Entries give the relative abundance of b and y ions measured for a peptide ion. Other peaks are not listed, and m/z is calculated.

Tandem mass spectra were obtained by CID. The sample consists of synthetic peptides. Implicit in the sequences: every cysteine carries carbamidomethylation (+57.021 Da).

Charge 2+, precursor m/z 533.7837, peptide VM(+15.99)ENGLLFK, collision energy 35
247.111 171 b2+
289.189 1 y5++
294.181 159 y2+
346.211 1 y6++
376.154 50 b3+
407.265 113 y3+
410.732 1 y7++
484.250 457 y8++
490.197 25 b4+
520.349 22 y4+
547.218 6 b5+
577.371 89 y5+
660.302 38 b6+
691.414 181 y6+
773.386 51 b7+
820.456 999 y7+
920.455 49 b8+
967.492 93 y8+

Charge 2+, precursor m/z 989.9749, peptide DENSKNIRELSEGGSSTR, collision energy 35
276.167 1 y2+
359.120 3 b3+
363.199 5 y3+
446.152 7 b4+
447.220 2 y9++
450.231 7 y4+
507.252 8 y5+
543.762 1 b9++
564.274 153 y6+
574.247 5 b5+
589.792 4 y11++
600.304 2 b10++
646.334 7 y12++
688.290 12 b6+
693.316 19 y7+
703.355 17 y13++
708.342 3 b12++
765.363 3 b14++
767.403 37 y14++
780.348 51 y8+
801.374 21 b7+
808.879 3 b15++
810.919 39 y15++
867.940 317 y16++
893.432 102 y9+
902.919 22 b17++
932.461 999 y17++
957.475 47 b8+
1022.475 76 y10+
1086.517 35 b9+
1178.576 5 y11+
1199.601 16 b10+
1286.634 8 b11+
1291.660 8 y12+
1405.703 3 y13+
1415.676 109 b12+
1472.698 7 b13+
1529.719 6 b14+
1533.798 1 y14+
1616.751 3 b15+
1703.783 3 b16+
1734.873 1 y16+
1804.831 10 b17+

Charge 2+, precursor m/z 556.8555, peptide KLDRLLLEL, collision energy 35
242.186 18 b2+
257.161 1 b4++
261.145 34 y2+
313.703 6 b5++
357.213 50 b3+
370.245 30 b6++
374.229 41 y3+
378.753 12 y6++
426.787 156 b7++
436.266 3 y7++
487.313 11 y4+
491.308 999 b8++
513.314 32 b4+
600.397 6 y5+
626.398 57 b5+
739.482 251 b6+
756.498 104 y6+
852.567 297 b7+
871.525 152 y7+
981.609 85 b8+
984.609 214 y8+

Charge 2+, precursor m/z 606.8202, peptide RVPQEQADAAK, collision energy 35
218.150 93 y2+
238.129 2 y5++
256.177 101 b2+
289.187 393 y3+
302.158 1 y6++
305.669 17 b5++
353.230 7 b3+
369.698 31 b6++
404.214 60 y4+
405.217 27 b7++
430.709 1 y8++
462.730 95 b8++
475.251 73 y5+
479.235 16 y9++
481.288 94 b4+
498.249 205 b9++
528.770 5 y10++
533.767 66 b10++
610.331 20 b5+
732.352 26 y7+
738.389 128 b6+
809.426 117 b7+
860.411 5 y8+
924.453 999 b8+
957.464 151 y9+
995.490 322 b9+
1056.532 57 y10+
1066.528 552 b10+

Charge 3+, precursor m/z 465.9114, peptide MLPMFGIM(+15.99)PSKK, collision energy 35
147.113 1 y1+
230.150 1 y4++
245.132 82 b2+
275.208 1 y2+
303.668 1 y5++
342.185 1 b3+
360.210 1 y6++
362.240 1 y3+
388.720 2 y7++
459.293 7 y4+
473.225 1 b4+
527.775 2 y9++
576.301 999 y10++
606.328 2 y5+
620.294 1 b5+
625.311 1 b11++
632.843 49 y11++
677.315 1 b6+
719.412 1 y6+
776.433 1 y7+
790.399 1 b7+
923.502 1 y8+
937.434 1 b8+
1054.542 1 y9+